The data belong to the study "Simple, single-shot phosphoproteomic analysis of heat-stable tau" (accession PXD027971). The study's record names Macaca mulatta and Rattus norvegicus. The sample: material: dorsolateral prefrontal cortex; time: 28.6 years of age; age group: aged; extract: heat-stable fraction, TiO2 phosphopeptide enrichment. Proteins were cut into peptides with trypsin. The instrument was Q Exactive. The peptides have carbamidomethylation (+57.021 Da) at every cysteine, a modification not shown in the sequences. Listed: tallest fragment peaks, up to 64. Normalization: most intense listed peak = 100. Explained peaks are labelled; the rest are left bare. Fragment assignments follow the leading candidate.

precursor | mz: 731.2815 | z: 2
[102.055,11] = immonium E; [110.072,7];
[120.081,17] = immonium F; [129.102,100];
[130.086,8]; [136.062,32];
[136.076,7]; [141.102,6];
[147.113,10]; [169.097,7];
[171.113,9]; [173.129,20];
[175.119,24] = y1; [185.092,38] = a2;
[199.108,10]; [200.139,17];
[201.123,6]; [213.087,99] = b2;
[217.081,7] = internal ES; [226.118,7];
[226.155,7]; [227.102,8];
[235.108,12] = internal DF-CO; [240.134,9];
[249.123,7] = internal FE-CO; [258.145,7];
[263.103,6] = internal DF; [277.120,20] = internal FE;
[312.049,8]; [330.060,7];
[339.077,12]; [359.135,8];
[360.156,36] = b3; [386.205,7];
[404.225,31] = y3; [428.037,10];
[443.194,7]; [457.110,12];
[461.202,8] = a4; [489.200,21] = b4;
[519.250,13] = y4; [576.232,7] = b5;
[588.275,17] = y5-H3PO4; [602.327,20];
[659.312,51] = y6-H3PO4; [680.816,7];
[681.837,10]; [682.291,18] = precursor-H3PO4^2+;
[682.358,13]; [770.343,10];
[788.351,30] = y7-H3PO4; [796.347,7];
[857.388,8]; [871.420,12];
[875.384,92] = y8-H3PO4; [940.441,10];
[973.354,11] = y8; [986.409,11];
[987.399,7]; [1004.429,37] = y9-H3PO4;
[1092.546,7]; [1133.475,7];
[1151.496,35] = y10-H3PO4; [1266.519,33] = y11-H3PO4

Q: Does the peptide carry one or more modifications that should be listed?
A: Yes (phosphorylation on S8).

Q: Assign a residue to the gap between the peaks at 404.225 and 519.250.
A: Observed 115.025, residue mass 115.027, matched to aspartate (D).

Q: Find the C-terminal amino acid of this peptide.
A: R = arginine.

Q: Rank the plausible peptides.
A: PDFESEAS[Phospho]DTQR (prob. 99%)

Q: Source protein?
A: Rab-like protein 6 (RABL6, F7AJN9, Macaca mulatta), residues 573 to 584; the same sequence is also encoded elsewhere (other genes: 2).

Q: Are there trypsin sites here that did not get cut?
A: Zero missed sites.

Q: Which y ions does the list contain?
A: y1, y3, y4 and y8.